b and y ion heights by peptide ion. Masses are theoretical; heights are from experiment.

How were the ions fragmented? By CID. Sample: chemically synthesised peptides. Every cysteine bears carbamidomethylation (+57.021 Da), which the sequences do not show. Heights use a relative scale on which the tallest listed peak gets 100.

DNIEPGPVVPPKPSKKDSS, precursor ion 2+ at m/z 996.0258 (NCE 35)
1070.584|100.0 <y10>
760.428|81.8 <y15++>
938.512|38.4 <y18++>
1519.848|23.5 <y15>
921.468|19.9 <b9>
748.384|12.4 <y7>
899.989|10.7 <b17++>
1169.652|8.7 <y11>
842.475|6.4 <b16++>
824.949|5.6 <y16++>
943.505|5.0 <b18++>
1365.774|4.4 <y13>
881.491|3.9 <y17++>
973.531|3.6 <y9>
876.479|3.1 <y8>
1422.795|2.6 <y14>
822.399|2.4 <b8>
683.390|2.3 <y13++>
711.901|2.2 <y14++>
436.204|2.1 <y4>
1555.848|1.9 <b15>
472.204|1.5 <b4>
1648.891|1.4 <y16>
564.299|1.2 <y5>
343.161|1.2 <b3>
1243.668|0.9 <b12>
626.278|0.8 <b6>
535.796|0.7 <y10++>
1268.721|0.6 <y12>
651.331|0.6 <y6>
1115.573|0.5 <b11>
1018.520|0.4 <b10>
723.331|0.4 <b7>
778.428|0.4 <b15++>
569.257|0.3 <b5>
1340.721|0.3 <b13>
1427.753|0.3 <b14>
585.330|0.2 <y11++>
308.109|0.2 <y3>
622.338|0.2 <b12++>
714.380|0.1 <b14++>
670.864|0.1 <b13++>
1761.974|0.1 <y17>
487.269|0.1 <y9++>
1876.017|0.1 <y18>

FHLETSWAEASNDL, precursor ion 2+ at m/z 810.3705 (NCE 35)
1101.500|100.0 <b9>
1172.537|91.9 <b10>
744.823|81.5 <b13++>
972.457|54.6 <b8>
719.321|41.4 <y7>
901.420|39.4 <b7>
519.241|32.3 <y5>
1259.569|27.9 <b11>
648.284|24.2 <y6>
448.204|23.9 <y4>
715.341|22.1 <b6>
905.400|17.7 <y8>
628.309|16.2 <b5>
630.288|15.7 <b11++>
992.432|11.5 <y9>
736.836|11.3 <y13++>
527.261|10.8 <b4>
1093.480|9.5 <y10>
687.310|9.4 <b12++>
361.172|8.2 <y3>
1373.612|5.8 <b12>
586.772|5.3 <b10++>
398.219|3.4 <b3>
1335.606|3.1 <y12>
1222.522|2.7 <y11>
551.254|2.7 <b9++>
285.135|2.2 <b2>
247.129|2.1 <y2>
451.214|1.1 <b7++>
1472.665|0.8 <y13>
486.732|0.8 <b8++>
1488.639|0.7 <b13>

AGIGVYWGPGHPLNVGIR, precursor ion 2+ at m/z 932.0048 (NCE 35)
1116.627|100.0 <y11>
768.473|96.7 <y7>
1059.606|68.5 <y10>
1095.537|63.8 <b11>
1302.707|48.9 <y12>
733.389|31.4 <y13++>
811.434|26.2 <y15++>
1465.770|23.5 <y13>
558.336|17.9 <y5>
558.817|17.9 <y11++>
905.532|14.5 <y8>
1518.785|12.8 <b15>
651.857|12.0 <y12++>
747.382|11.1 <b7>
867.976|10.7 <y16++>
804.404|9.9 <b8>
1305.674|9.7 <b13>
1688.891|8.5 <b17>
1419.717|7.4 <b14>
345.224|5.6 <y3>
896.486|5.3 <y17++>
444.293|4.9 <y4>
561.303|4.7 <b6>
962.553|4.5 <y9>
782.923|4.3 <y14++>
671.420|3.2 <y6>
901.457|3.1 <b9>
530.307|2.9 <y10++>
958.478|2.4 <b10>
398.240|2.3 <b5>
844.949|2.0 <b17++>
788.407|1.9 <b16++>
1575.807|1.4 <b16>
710.362|1.4 <b14++>
299.171|1.3 <b4>
1621.860|1.0 <y15>
1192.590|0.9 <b12>
548.272|0.5 <b11++>
481.780|0.5 <y9++>
1564.838|0.5 <y14>
288.203|0.3 <y2>
1734.944|0.1 <y16>

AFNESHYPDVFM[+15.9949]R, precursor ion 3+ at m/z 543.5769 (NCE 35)
584.266|100.0 <y9++>
648.788|89.5 <y10++>
219.113|44.7 <b2>
469.223|39.3 <y3>
390.689|37.2 <y6++>
780.371|34.1 <y6>
779.343|28.8 <y12++>
462.198|19.6 <b4>
568.291|19.6 <y4>
472.221|18.8 <y7++>
580.754|18.1 <b10++>
531.220|16.3 <b9++>
849.353|15.7 <b7>
683.318|13.7 <y5>
425.180|8.4 <b7++>
686.289|7.6 <b6>
333.156|7.4 <b3>
473.706|7.0 <b8++>
284.649|6.2 <y4++>
943.434|5.7 <y7>
235.115|4.9 <y3++>
322.154|4.7 <y2>
1061.432|4.4 <b9>
654.288|3.8 <b11++>
727.806|2.8 <b12++>
343.648|2.8 <b6++>
1160.501|2.7 <b10>
175.119|1.3 <y1>
549.230|0.9 <b5>
1080.493|0.5 <y8>
342.163|0.3 <y5++>
1167.525|0.3 <y9>
946.405|0.1 <b8>
1307.569|0.1 <b11>

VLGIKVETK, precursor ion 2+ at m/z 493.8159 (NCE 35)
774.472|100.0 <y7>
739.471|100.0 <b7>
387.740|64.7 <y7++>
248.160|61.4 <y2>
444.282|53.1 <y8++>
476.271|24.7 <y4>
604.366|24.6 <y5>
213.160|16.4 <b2>
840.519|8.6 <b8>
270.181|8.3 <b3>
383.265|5.7 <b4>
717.451|5.2 <y6>
610.429|3.8 <b6>
887.556|3.5 <y8>
359.229|2.7 <y6++>
511.360|2.5 <b5>
147.113|2.2 <y1>
377.203|1.8 <y3>
370.239|1.3 <b7++>
302.687|1.3 <y5++>
256.184|0.2 <b5++>

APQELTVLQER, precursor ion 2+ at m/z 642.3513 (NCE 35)
745.420|100.0 <y6>
606.833|83.5 <y10++>
545.304|67.6 <y4>
858.504|48.3 <y7>
987.547|39.5 <y8>
432.220|37.4 <y3>
539.282|30.8 <b5>
1115.605|22.1 <y9>
426.198|18.8 <b4>
558.306|15.1 <y9++>
739.398|12.3 <b7>
852.483|10.1 <b8>
304.162|9.9 <y2>
980.541|7.3 <b9>
1109.584|4.3 <b10>
297.156|2.6 <b3>
494.277|1.1 <y8++>
644.373|1.0 <y5>
429.756|0.8 <y7++>
373.214|0.3 <y6++>
1212.658|0.3 <y10>

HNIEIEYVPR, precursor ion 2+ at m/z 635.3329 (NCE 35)
1018.557|100.0 <y8>
905.473|74.2 <y7>
1132.600|62.7 <y9>
776.430|44.2 <y6>
252.109|41.8 <b2>
663.346|34.9 <y5>
534.303|33.6 <y4>
494.236|18.2 <b4>
998.494|16.7 <b8>
736.362|15.8 <b6>
272.172|15.5 <y2>
365.193|14.8 <b3>
607.320|12.9 <b5>
371.240|8.7 <y3>
899.426|7.5 <b7>
1095.547|0.8 <b9>
450.217|0.5 <b7++>
453.240|0.3 <y7++>
509.782|0.1 <y8++>
332.177|0.1 <y5++>
304.164|0.1 <b5++>

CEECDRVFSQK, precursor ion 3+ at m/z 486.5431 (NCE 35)
584.774|100.0 <y9++>
475.179|22.5 <b7++>
649.296|21.7 <y10++>
520.253|19.8 <y8++>
440.238|10.5 <y7++>
509.272|10.4 <y4>
382.724|9.8 <y6++>
290.081|8.2 <b2>
362.203|5.6 <y3>
656.258|5.3 <b10++>
592.229|3.5 <b9++>
548.713|3.4 <b8++>
419.123|3.3 <b3>
608.340|3.1 <y5>
425.645|3.0 <b6++>
255.140|2.7 <y4++>
147.113|1.5 <y1>
694.181|1.5 <b5>
275.171|1.4 <y2>
949.350|1.1 <b7>
1096.419|0.7 <b8>
764.441|0.7 <y6>
1183.451|0.6 <b9>
850.282|0.6 <b6>
304.674|0.5 <y5++>
879.468|0.4 <y7>
1039.499|0.1 <y8>

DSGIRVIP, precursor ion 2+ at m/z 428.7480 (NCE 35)
741.425|100.0 <b7>
741.462|100.0 <y7>
371.216|42.7 <b7++>
371.235|42.7 <y7++>
628.341|6.8 <b6>
654.430|3.7 <y6>
484.324|3.5 <y4>
314.674|2.5 <b6++>
229.155|2.0 <y2>
373.172|2.0 <b4>
203.066|1.7 <b2>
529.273|0.9 <b5>
327.719|0.6 <y6++>
597.408|0.6 <y5>
328.223|0.5 <y3>
260.088|0.2 <b3>
299.208|0.1 <y5++>

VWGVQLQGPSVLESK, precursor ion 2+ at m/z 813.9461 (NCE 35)
1185.647|100.0 <y11>
944.505|91.9 <y9>
1057.589|89.1 <y10>
683.388|68.1 <b6>
759.425|67.1 <y7>
1341.737|51.7 <y13>
476.271|49.1 <y4>
764.412|35.4 <y14++>
1151.621|31.1 <b11>
1264.705|29.7 <b12>
1393.747|29.1 <b13>
868.468|28.9 <b8>
343.176|28.6 <b3>
570.303|28.5 <b5>
442.245|27.3 <b4>
286.155|22.2 <b2>
363.187|18.8 <y3>
1284.716|13.8 <y12>
575.340|13.3 <y5>
671.372|13.0 <y13++>
662.372|7.6 <y6>
1480.779|7.0 <b14>
642.862|5.7 <y12++>
234.145|5.1 <y2>
593.327|5.0 <y11++>
816.446|4.5 <y8>
1052.552|4.0 <b10>
965.520|1.3 <b9>
380.216|0.5 <y7++>
472.756|0.2 <y9++>
811.446|0.1 <b7>

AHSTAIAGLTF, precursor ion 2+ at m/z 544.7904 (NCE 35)
462.251|100.0 <b10++>
822.447|73.8 <b9>
267.134|49.7 <y2>
581.304|23.1 <b6>
923.495|21.0 <b10>
508.277|20.7 <y5>
411.727|17.9 <b9++>
652.341|17.3 <b7>
166.086|11.1 <y1>
709.363|9.4 <b8>
437.239|6.1 <y4>
509.272|5.3 <y10++>
468.220|3.8 <b5>
397.183|3.5 <b4>
380.218|3.4 <y3>
621.361|3.4 <y6>
296.135|1.9 <b3>
209.103|1.7 <b2>
355.185|1.5 <b8++>
692.398|1.2 <y7>
326.674|0.8 <b7++>
880.477|0.5 <y9>
793.445|0.5 <y8>
291.156|0.2 <b6++>
234.614|0.1 <b5++>
1017.536|0.1 <y10>

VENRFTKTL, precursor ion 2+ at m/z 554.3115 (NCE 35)
488.764|100.0 <b8++>
440.256|41.2 <y7++>
875.473|35.7 <b7>
438.240|15.7 <b7++>
233.150|13.9 <y2>
747.378|13.3 <b6>
504.777|12.8 <y8++>
646.331|8.7 <b5>
879.505|6.6 <y7>
462.292|5.8 <y4>
499.262|5.5 <b4>
229.118|4.6 <b2>
361.245|4.3 <y3>
765.462|3.1 <y6>
976.521|1.8 <b8>
343.161|1.8 <b3>
231.650|1.2 <y4++>
374.193|1.0 <b6++>
609.361|0.7 <y5>
323.669|0.7 <b5++>
1008.547|0.6 <y8>
250.135|0.4 <b4++>

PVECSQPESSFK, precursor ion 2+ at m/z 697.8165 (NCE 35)
1198.505|100.0 <y10>
1069.462|49.1 <y9>
909.431|41.5 <y8>
468.245|36.6 <y4>
326.171|14.2 <b3>
486.202|13.9 <b4>
822.399|12.4 <y7>
927.388|10.4 <b8>
1297.573|8.3 <y11>
573.234|6.7 <b5>
381.213|6.0 <y3>
1014.420|5.7 <b9>
294.181|4.9 <y2>
599.756|4.7 <y10++>
597.288|4.2 <y5>
1248.520|3.8 <b11>
1101.452|2.8 <b10>
649.290|2.3 <y11++>
701.292|1.5 <b6>
197.128|1.1 <b2>
798.345|1.1 <b7>
535.235|1.0 <y9++>
694.341|0.8 <y6>
411.703|0.4 <y7++>
455.219|0.4 <y8++>